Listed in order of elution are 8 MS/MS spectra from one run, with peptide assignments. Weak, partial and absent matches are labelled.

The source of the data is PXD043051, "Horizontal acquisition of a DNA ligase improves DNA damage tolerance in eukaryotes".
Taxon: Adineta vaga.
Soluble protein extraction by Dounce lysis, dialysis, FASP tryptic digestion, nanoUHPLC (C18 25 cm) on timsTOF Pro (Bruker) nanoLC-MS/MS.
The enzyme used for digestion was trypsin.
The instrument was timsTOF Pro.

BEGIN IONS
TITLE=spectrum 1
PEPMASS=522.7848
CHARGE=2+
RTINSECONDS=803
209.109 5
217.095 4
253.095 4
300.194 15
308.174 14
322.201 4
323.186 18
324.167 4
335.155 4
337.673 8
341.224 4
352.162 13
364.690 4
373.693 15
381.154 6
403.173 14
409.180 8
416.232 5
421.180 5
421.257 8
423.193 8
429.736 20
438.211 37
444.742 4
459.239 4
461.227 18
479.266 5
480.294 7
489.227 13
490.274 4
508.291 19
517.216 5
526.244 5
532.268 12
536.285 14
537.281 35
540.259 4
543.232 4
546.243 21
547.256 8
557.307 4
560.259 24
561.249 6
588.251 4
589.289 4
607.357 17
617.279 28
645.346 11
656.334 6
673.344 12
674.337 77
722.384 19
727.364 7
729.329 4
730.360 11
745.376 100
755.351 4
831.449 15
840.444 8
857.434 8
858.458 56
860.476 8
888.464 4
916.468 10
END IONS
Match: no reliable match

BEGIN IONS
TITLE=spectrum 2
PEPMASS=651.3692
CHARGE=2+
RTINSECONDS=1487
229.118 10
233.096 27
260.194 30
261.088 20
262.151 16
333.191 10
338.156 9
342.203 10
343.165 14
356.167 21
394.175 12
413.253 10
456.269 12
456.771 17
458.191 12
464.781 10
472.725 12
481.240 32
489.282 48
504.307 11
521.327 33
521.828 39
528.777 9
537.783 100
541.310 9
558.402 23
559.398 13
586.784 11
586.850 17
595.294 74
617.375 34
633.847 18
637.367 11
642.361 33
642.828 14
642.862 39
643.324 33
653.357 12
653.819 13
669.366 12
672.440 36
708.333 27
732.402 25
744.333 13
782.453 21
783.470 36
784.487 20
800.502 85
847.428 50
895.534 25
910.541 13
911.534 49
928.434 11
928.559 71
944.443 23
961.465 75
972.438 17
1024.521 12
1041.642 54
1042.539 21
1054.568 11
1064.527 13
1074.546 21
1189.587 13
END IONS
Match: EMLQQNK[Carbamidomethyl]ILK (75%)
Annotated peaks:
233.096	a2
260.194	y2
261.088	b2
356.167	b3-18
413.253	internal NK[Carbamidomethyl]I
456.269	y7-17^2+
464.781	y7^2+
521.327	y8^2+
521.828	y8^2+ isotope
541.310	internal QNK[Carbamidomethyl]I
558.402	y4
586.850	y9^2+
642.361	precursor-18^2+
642.862	precursor-17^2+
672.440	y5
744.333	b6
783.470	y6-17
800.502	y6
911.534	y7-17
928.559	y7
1024.521	b8-18
1041.642	y8
1042.539	b8

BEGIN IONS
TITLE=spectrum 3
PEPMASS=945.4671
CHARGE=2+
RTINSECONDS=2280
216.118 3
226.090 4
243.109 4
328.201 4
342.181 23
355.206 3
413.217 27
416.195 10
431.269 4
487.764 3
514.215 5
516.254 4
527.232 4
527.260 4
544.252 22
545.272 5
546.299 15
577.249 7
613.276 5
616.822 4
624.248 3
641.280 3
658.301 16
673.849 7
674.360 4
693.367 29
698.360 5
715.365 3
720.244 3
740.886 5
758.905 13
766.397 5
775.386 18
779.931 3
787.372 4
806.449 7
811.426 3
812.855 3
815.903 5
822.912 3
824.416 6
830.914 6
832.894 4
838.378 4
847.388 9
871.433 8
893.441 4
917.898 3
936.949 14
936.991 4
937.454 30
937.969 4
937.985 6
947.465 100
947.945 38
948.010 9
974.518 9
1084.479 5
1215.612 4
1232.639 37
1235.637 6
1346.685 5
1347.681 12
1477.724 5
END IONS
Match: NQVAMNPNNTIFDAK[Carbamidomethyl]R (70%)
Annotated peaks:
243.109	b2
342.181	b3
413.217	b4
416.195	internal VAMN
431.269	y3
527.232	b5-17
544.252	b5
546.299	y4
616.822	y10^2+
641.280	b6-17
658.301	b6
673.849	y11^2+
693.367	y5
806.449	y6
815.903	y14-17^2+
824.416	y14^2+
936.949	precursor-17^2+
937.454	precursor-17^2+ isotope
1084.479	b10
1215.612	y10-17
1232.639	y10
1346.685	y11
1477.724	y12

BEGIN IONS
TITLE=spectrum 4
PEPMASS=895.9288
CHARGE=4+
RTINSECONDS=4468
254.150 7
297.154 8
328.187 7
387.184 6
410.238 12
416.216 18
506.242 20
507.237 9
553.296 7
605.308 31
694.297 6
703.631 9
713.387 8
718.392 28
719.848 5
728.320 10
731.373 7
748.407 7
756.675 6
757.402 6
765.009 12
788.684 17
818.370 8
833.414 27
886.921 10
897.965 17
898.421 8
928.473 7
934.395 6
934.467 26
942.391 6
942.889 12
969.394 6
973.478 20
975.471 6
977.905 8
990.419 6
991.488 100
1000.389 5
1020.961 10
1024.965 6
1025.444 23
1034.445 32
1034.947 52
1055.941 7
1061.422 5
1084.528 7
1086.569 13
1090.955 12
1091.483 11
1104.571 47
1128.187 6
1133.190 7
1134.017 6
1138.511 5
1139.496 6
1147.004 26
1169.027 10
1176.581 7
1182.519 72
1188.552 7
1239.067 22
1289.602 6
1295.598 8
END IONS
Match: AIMDC[Carbamidomethyl]GFEHPSEVQHESIPQAILGTDIVC[Carbamidomethyl]QAK (90%)
Formula: C153H242N42O51S3
Backbone bonds with an ion: 13 of 31
Annotated peaks:
297.154	internal PQA
328.187	internal DIV
410.238	internal IPQA
506.242	y4
605.308	y5
718.392	y6
748.407	y14-18^2+
757.402	y14^2+
765.009	b20^3+
788.684	b21^3+
833.414	y7
934.395	b16^2+
934.467	y8
969.394	b17-17^2+
973.478	y9-18
977.905	b17^2+
991.488	y9
1025.444	b18-18^2+
1034.445	b18^2+
1034.947	b18^2+ isotope
1061.422	b9
1086.569	y10-18
1104.571	y10
1147.004	b20^2+
1182.519	b21^2+
1239.067	b22^2+
1295.598	b23^2+

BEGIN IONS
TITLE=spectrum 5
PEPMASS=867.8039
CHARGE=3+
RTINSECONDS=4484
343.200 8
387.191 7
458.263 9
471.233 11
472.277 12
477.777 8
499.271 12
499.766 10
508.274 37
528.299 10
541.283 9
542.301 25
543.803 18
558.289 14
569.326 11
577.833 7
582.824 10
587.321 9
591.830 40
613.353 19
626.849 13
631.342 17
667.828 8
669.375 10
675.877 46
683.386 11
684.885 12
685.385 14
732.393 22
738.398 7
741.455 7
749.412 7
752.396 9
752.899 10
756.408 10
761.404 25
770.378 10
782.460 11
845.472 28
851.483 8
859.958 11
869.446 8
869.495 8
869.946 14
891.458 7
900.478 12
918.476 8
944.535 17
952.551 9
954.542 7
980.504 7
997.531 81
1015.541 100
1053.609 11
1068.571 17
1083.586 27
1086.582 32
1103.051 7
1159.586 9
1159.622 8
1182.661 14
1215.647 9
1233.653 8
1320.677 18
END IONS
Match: VE[Methyl]TGVLKPNMVVSFAPSNLQTEVK (25%) or VETGVLK[Methyl]PNMVVSFAPSNLQTEVK (10%)
Annotated peaks for the leading candidate:
343.200	internal LQT
458.263	y4-18
499.271	y9-18^2+
499.766	y9-17^2+
508.274	y9^2+
541.283	internal PNMVV
542.301	b10^2+
543.803	y10^2+
582.824	b11-18^2+
591.830	b11^2+
613.353	b6
675.877	b13-18^2+
684.885	b13^2+
685.385	b13^2+ isotope
741.455	b7
749.412	b14-18^2+
900.478	y8-18
918.476	y8
952.551	b9
997.531	y9-18
1015.541	y9
1068.571	y10-18
1083.586	b10
1086.582	y10
1182.661	b11
1215.647	y11-18
1233.653	y11
1320.677	y12

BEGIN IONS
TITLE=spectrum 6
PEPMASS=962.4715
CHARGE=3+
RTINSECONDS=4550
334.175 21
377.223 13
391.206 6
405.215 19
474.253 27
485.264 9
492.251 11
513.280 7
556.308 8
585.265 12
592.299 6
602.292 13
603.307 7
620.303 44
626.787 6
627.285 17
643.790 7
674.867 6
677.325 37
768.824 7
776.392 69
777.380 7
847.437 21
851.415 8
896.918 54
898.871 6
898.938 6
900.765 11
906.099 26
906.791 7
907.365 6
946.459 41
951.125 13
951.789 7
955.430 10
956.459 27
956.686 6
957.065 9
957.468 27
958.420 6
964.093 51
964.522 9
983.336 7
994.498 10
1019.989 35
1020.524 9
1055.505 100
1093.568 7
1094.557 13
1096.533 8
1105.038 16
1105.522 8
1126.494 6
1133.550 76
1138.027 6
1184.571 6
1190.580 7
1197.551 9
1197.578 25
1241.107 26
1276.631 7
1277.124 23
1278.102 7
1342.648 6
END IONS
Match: IGYASQGVAFVPISGWHGD[Dehydrated]NMIEPTEK (55%) or IGYASQGVAFVPIS[Dehydrated]GWHGDNMIEPTEK (15%) or IGYASQGVAFVPISGWHGDNMIE[Dehydrated]PTEK (10%)
Annotated peaks for the leading candidate:
334.175	b3
405.215	b4
474.253	y4
492.251	b5
602.292	b6-18
620.303	b6
626.787	y11^2+
677.325	b7
776.392	b8
847.437	b9
851.415	y24^3+
896.918	y16^2+
946.459	y17^2+
956.459	precursor-18^3+
994.498	b10
1019.989	b20^2+
1055.505	y19^2+
1093.568	b11
1096.533	y20-17^2+
1105.038	y20^2+
1133.550	y21^2+
1197.578	y22^2+
1241.107	y23^2+
1276.631	y24^2+

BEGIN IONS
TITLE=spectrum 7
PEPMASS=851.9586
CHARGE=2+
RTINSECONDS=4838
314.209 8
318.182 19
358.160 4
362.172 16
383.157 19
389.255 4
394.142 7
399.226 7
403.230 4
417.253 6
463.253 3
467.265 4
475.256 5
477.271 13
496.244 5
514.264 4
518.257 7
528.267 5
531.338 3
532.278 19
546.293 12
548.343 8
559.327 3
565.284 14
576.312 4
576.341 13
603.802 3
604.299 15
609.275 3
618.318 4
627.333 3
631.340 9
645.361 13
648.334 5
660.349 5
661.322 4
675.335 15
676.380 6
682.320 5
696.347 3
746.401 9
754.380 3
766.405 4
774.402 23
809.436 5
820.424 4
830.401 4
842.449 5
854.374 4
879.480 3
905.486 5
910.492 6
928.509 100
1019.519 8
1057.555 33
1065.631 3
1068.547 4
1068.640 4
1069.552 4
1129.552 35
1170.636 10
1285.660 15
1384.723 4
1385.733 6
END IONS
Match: AVFVDLEPTVIDEVR selected as M+1 (90%)
Formula: C77H124N18O25
Backbone bonds with an ion: 9 of 14
Annotated peaks:
314.209	internal TVI
318.182	b3
358.160	internal DLE
362.172	internal FVD
389.255	a4
403.230	y3
417.253	b4
475.256	internal FVDL
514.264	b5-18
518.257	y4
532.278	b5
631.340	y5
645.361	b6
766.405	y13^2+
774.402	b7
842.449	precursor-18^2+
910.492	y8-18
928.509	y8
1057.555	y9
1170.636	y10
1285.660	y11
1384.723	y12
1385.733	y12 isotope

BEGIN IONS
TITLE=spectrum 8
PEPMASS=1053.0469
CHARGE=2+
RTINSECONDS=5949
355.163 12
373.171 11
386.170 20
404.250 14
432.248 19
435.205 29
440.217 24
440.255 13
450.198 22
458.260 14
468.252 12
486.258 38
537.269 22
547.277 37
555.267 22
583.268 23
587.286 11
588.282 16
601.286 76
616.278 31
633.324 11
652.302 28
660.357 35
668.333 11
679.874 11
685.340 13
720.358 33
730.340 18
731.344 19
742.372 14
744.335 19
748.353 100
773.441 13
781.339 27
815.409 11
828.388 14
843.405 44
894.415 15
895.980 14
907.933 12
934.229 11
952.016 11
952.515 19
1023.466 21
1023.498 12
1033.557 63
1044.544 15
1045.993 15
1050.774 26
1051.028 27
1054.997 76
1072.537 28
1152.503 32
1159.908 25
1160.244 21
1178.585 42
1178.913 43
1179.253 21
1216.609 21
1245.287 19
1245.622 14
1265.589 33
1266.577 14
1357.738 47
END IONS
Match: N[Deamidated]SLGLDFPNLPYLIDGDLK (98%)
Formula: C97H149N21O31
Backbone bonds with an ion: 10 of 18
Annotated peaks:
355.163	b4-18
373.171	b4
432.248	y4
458.260	a5
468.252	b5-18
486.258	b5
547.277	y5
583.268	b6-18
601.286	b6
660.357	y6
720.358	a7
730.340	b7-18
748.353	b7
773.441	y7
828.388	b8-17
952.016	y17^2+
952.515	y17^2+ isotope
1033.557	y9
1044.544	precursor-17^2+
1072.537	b10
1357.738	y12